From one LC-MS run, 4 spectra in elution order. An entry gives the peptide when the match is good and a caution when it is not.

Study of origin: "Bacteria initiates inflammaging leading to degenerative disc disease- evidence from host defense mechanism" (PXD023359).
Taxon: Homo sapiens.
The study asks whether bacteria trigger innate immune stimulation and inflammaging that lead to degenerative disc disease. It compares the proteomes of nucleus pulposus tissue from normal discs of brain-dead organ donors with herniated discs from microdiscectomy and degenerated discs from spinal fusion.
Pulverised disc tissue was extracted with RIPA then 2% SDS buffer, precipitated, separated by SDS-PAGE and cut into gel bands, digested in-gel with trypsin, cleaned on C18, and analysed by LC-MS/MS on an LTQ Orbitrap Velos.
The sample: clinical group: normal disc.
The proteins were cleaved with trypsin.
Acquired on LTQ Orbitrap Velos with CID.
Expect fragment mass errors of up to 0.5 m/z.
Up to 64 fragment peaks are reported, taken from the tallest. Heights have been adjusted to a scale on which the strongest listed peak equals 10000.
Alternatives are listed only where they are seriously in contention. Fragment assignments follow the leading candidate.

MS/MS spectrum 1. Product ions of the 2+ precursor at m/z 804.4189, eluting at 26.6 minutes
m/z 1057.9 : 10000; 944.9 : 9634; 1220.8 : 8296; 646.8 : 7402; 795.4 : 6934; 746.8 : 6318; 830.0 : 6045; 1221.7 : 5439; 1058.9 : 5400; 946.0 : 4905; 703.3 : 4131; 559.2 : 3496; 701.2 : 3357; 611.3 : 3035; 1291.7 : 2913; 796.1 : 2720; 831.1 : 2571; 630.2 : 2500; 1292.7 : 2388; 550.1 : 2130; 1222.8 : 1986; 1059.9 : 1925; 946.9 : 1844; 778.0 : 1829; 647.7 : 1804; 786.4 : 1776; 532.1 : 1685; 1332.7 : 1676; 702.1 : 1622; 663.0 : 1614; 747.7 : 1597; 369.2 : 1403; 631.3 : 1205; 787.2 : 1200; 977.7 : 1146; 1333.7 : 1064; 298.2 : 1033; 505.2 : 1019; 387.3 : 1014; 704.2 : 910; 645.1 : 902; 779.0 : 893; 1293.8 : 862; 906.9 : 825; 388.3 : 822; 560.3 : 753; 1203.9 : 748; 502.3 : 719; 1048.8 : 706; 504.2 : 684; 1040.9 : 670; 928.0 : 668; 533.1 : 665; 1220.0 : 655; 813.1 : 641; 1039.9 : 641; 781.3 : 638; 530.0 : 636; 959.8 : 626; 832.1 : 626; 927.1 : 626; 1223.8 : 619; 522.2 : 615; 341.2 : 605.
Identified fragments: 298.2 is b3-H2O, 369.2 is b4-H2O, 387.3 is b4, 502.3 is y4, 522.2 is a5, 530.0 is y10(2+), 532.1 is b5-H2O, 550.1 is b5, 559.2 is y5, 560.3 is y5+i, 611.3 is y11(2+), 630.2 is y6, 631.3 is y6+i, 645.1 is b6-H2O, 646.8 is y12(2+), 663.0 is b6, 701.2 is y7, 702.1 is y7+i, 703.3 is y13(2+), 746.8 is y14(2+), 778.0 is b7, 779.0 is b7+i, 795.4 is prec-H2O(2+), 830.0 is y8, 831.1 is y8+i
What it could be:
1) N(+0.98)SIAYLDEAAGNLKK: 98%
Explained intensity: 44%; Observed mass: 1606.823 Da

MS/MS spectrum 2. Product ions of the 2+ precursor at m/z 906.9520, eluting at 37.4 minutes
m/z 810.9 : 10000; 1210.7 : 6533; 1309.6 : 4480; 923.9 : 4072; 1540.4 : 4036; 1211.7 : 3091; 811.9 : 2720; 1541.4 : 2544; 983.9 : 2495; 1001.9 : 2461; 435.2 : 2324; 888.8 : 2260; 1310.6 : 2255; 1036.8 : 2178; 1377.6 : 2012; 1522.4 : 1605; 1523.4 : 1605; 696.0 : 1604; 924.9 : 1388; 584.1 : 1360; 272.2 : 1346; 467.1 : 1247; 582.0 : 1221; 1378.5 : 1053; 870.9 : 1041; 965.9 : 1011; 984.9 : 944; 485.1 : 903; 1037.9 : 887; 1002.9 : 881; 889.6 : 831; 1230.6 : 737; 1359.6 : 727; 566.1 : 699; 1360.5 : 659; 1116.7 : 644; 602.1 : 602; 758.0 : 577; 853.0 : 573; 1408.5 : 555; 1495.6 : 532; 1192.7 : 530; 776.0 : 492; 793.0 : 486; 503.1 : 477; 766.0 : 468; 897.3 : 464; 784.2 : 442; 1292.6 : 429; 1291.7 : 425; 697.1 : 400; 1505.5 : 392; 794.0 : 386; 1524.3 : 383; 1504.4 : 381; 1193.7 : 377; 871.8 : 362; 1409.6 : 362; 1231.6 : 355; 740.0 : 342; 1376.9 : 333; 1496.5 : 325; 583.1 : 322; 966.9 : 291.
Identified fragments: 272.2 is y2, 435.2 is y3, 485.1 is b6-H2O, 503.1 is b6, 582.0 is y4, 583.1 is y4+i, 584.1 is b7-H2O, 602.1 is b7, 696.0 is y5, 697.1 is y5+i, 1116.7 is b11, 1210.7 is y9, 1211.7 is y9+i, 1230.6 is b12, 1231.6 is b12+i, 1292.6 is y10-NH3, 1309.6 is y10, 1310.6 is y10+i, 1359.6 is b13-H2O, 1377.6 is b13, 1378.5 is b13+i, 1408.5 is y11, 1409.6 is y11+i, 1495.6 is y12, 1496.5 is y12+i
What it could be:
1) SGTASVVC(+71.04)LLNNFYPR selected as M+1: 85%
2) other: 15%
Explained intensity: 39%; Observed mass: 1811.889 Da (M+1 peak)

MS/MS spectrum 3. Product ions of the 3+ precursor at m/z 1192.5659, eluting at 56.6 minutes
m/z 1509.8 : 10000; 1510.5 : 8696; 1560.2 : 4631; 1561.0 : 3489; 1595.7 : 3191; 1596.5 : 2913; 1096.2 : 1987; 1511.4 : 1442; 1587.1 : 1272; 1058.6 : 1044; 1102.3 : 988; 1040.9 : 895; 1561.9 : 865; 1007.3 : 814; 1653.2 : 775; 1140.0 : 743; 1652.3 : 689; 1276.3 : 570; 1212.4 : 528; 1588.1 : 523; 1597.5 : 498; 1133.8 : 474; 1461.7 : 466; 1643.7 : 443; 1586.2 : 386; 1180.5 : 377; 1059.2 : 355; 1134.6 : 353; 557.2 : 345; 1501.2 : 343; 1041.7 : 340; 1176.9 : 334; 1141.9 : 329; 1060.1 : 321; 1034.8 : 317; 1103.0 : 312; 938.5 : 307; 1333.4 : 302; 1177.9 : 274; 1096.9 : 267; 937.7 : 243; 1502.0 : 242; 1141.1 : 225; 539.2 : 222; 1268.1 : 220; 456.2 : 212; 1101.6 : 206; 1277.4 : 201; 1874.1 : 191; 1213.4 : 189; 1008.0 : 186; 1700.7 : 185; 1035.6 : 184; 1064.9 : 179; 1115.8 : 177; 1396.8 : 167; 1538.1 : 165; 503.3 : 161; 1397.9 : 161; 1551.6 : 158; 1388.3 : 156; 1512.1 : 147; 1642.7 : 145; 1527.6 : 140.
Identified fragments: 456.2 is b5, 503.3 is y4, 557.2 is b6, 1007.3 is y26(3+), 1040.9 is y27(3+), 1058.6 is y28-H2O(3+), 1096.2 is y29-H2O(3+), 1102.3 is y29(3+), 1140.0 is y30(3+), 1176.9 is y20(2+), 1212.4 is y21(2+), 1333.4 is y23(2+), 1461.7 is y25(2+), 1501.2 is y26-H2O(2+), 1509.8 is y26(2+), 1560.2 is y27(2+), 1587.1 is b15 or y28-H2O(2+)
What it could be:
1) SAIIATPEQLQAAYEDGFHQC(+71.04)DAGWLADQTVR: 90%
Explained intensity: 43%; Observed mass: 3574.676 Da

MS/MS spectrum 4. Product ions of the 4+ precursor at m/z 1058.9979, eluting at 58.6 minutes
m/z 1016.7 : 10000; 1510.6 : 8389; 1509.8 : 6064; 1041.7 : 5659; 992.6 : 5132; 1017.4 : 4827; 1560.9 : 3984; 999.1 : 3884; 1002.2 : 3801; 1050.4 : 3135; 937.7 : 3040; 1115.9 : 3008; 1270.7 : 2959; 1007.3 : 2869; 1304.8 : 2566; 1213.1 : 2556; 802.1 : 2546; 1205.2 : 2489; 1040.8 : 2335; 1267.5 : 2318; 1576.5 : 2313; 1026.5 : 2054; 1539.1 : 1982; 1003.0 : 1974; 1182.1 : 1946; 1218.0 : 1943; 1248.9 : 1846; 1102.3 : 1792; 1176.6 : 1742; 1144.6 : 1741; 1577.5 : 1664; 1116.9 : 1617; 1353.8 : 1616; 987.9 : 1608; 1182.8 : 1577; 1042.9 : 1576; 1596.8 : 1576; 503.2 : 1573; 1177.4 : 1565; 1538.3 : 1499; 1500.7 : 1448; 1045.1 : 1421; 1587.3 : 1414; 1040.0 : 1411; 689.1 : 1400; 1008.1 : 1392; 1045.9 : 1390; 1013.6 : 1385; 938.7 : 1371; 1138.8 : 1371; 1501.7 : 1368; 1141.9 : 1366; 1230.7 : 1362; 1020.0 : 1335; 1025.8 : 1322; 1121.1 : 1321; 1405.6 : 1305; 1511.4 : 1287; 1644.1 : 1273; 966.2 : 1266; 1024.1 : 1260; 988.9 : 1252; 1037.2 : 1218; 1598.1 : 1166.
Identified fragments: no assignments
What it could be: unassigned
Observed mass: 4231.962 Da